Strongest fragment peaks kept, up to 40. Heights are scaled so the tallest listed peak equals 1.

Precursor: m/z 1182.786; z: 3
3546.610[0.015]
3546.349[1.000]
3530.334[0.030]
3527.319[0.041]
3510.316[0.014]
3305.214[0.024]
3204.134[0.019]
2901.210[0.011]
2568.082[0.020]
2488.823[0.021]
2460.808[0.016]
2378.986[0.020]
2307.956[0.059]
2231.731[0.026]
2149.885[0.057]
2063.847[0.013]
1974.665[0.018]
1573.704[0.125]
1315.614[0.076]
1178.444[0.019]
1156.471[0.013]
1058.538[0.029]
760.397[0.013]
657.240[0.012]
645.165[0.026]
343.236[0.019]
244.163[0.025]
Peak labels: 244.16 y2 | 343.24 y3 | 760.40 y7 | 1058.54 y11 | 1315.61 y13 | 2149.89 y20 | 2307.96 y22 | 2378.99 y23 | 645.17 b5 | 1974.67 b18 | 2231.73 b20 | 2488.82 b22 | 3204.13 b30 | 2460.81 a22 | 3546.35 p
Assignment: C[+119.0041]SDGYYGDSTAGTSSDC[+57.0215]QPC[+57.0215]PC[+57.0215]PGGSSC[+57.0215]AVVPK, long shot
Observed mass: 3545.336 Da

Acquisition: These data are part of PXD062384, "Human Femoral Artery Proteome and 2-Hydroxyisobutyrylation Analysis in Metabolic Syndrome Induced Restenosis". The sample material stems from Homo sapiens. Protease used: trypsin. Recorded on timsTOF Pro. Fragments with a clear isotope pattern were recalculated as singly charged ions.